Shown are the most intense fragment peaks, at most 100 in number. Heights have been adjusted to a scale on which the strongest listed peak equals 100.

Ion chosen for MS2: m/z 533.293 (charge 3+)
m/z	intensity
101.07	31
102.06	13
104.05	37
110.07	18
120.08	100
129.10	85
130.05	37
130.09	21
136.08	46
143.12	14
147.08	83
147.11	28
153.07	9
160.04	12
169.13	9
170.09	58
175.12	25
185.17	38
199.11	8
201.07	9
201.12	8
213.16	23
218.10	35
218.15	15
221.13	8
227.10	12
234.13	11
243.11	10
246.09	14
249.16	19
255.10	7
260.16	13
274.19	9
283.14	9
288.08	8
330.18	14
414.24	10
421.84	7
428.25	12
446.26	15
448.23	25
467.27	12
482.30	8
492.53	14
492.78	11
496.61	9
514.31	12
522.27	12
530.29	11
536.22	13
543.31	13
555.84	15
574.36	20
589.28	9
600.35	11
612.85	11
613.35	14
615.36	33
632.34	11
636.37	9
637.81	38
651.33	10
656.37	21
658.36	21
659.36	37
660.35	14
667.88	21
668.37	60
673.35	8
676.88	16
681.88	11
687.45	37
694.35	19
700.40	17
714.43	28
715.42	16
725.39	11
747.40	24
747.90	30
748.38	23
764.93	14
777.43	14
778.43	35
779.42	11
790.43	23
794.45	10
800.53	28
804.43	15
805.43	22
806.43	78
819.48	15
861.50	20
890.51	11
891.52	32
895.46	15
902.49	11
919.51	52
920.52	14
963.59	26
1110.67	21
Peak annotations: {"immonium Q": 101.07, "immonium E": 102.06, "immonium M": 104.05, "immonium F": 120.08, "y1-H2O": 129.10, "y1-NH3": 130.09, "immonium Y": 136.08, "y1": 147.11, "y2-NH3": 201.12, "a2": 218.10, "y2": 218.15, "b2": 246.09, "y4-H2O": 428.25, "y4": 446.26, "y8++": 482.30, "y9++": 555.84, "y5": 574.36, "y10++": 612.85, "y10++ isotope": 613.35, "y11-H2O++": 667.88, "y11-NH3++": 668.37, "y11++": 676.88, "y7": 800.53, "y8": 963.59, "y9": 1110.67}
Putative IDs:
* NMQNFYLLKEVAK [probable, 90%]
PTMs: none; Monoisotopic mass: 1596.8334 Da; Explained intensity: 33%; Bond coverage: 9 of 12; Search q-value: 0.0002; Source protein: 3-deoxy-8-phosphooctulonate synthase/3-deoxy-7-phosphoheptulonate synthase (DEACI_2591, A0A8S0WZM3); Neutral mass: 1596.857 Da; Order taken from the database: N1-M2, E10-V11
Another precursor seems to contribute: LGDKIQLVGDDLFVTNPKR [z=4] - y1 175.12, b4 414.24, y4 514.31, y5 615.36, y6 714.43, y7 861.50

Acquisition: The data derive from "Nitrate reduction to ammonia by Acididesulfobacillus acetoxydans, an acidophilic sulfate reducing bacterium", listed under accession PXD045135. Species: Acididesulfobacillus acetoxydans. Experimental condition: strain: DSM 29876; material: cells; medium: anoxic basal medium with glycerol and yeast extract; time: mid-exponential phase; treatment: sulfate as electron acceptor (20 mM sulfate). The sample was digested using trypsin. Tandem mass spectra were obtained on Orbitrap Exploris 480 by means of HCD fragmentation.